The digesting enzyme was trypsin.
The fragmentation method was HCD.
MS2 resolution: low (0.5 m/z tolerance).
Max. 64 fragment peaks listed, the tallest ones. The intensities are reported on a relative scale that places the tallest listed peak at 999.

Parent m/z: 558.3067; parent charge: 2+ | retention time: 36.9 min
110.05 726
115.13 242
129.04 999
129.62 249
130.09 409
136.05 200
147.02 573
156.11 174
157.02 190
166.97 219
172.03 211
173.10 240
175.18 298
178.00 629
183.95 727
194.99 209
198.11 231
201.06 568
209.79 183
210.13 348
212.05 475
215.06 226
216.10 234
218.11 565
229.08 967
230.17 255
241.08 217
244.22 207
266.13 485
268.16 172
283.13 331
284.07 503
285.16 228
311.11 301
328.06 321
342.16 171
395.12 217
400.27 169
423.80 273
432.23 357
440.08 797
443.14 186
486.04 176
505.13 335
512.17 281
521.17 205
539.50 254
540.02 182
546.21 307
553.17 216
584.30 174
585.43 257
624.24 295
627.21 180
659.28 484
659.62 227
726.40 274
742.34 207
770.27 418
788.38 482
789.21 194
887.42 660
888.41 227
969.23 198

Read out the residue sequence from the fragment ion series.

The precursor is at m/z 558.3067, its charge is 2+, and its neutral mass is 1114.599 Da.

y ladder, starting at 19.018 for water plus a proton, read from the C-terminus:
y1 147.02: +128.00 = K/Q
y2 218.11: +71.09 = A
y4 432.23: +214.12 = maybe D + V, or L/I + T; order not shown
y5 546.21: +113.98 = N
y6 659.28: +113.07 = L/I
y7 788.38: +129.10 = E
y8 887.42: +99.04 = V
MH+ exceeds the last y ion by 228.19, corresponding to maybe D + L/I, or E + V, or M + P, or N + N; order not shown

b ladder, starting at 1.007 for a proton, read from the N-terminus:
b2 229.08: +228.07 = maybe D + L/I, or E + V, or M + P, or N + N; order not shown
b3 328.06: +98.98 = V

The steps fix [228.07]VELN[214.12]A(K/Q), where a mass stands for residues that they leave open. Mass does not tell L from I, so L stands for either.

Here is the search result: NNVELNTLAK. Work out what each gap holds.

NN accounts for the 228.07 gap (calc. 228.086).
TL accounts for the 214.12 gap (calc. 214.132).
Calculated mass 1114.598 Da; observed 1114.599 Da.

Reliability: near certain, 99%
Identified fragments: {"y1": 147.02, "y2": 218.11, "y4": 432.23, "y5": 546.21, "y6": 659.28, "y7": 788.38, "y8": 887.42, "b2": 229.08, "b3": 328.06, "y1-H2O": 129.04, "b2-NH3": 212.05, "b3-NH3": 311.11, "b4-NH3": 440.08, "b5-NH3": 553.17, "a2": 201.06, "y7 13C": 789.21, "y8 13C": 888.41}